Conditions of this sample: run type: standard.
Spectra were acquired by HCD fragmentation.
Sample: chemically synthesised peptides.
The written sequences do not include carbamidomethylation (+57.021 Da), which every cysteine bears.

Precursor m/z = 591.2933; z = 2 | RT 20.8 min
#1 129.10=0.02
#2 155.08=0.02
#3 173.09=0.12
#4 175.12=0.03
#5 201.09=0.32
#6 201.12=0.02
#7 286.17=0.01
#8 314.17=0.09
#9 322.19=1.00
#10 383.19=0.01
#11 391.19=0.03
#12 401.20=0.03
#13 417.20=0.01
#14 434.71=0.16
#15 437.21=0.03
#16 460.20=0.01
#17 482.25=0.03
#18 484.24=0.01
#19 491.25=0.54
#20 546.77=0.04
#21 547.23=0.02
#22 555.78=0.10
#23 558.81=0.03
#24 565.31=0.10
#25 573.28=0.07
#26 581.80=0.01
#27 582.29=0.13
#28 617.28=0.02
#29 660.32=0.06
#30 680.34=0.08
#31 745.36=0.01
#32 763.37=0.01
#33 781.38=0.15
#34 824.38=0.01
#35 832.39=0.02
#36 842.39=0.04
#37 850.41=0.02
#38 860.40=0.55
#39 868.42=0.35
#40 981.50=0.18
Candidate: AELSTDKDFR
Probability correct: 99%
Other candidates: n/a
Modified residues: none | Formula: C50H80N14O19 | Precursor mass error: -0.3 ppm | Cleavages seen: 9 of 9 | Observed mass: 1180.572 Da
Peak labels:
175.12	y1 +R
322.19	y2 +F
437.21	y3 +D
565.31	y4 +K
680.34	y5 +D
781.38	y6 +T
391.19	y6++
868.42	y7 +S
434.71	y7++
981.50	y8 +L
491.25	y8++
555.78	y9++ +E
201.09	b2 +AE
314.17	b3 +L
401.20	b4 +S
617.28	b6 +TD
860.40	b8 +KD
763.37	y6-H2O
850.41	y7-H2O
482.25	y8-H2O++
546.77	y9-H2O++
383.19	b4-H2O
484.24	b5-H2O
842.39	b8-H2O
173.09	a2
286.17	a3
582.29	prec-H2O++
201.12	int(LS)
460.20	int(TDKD)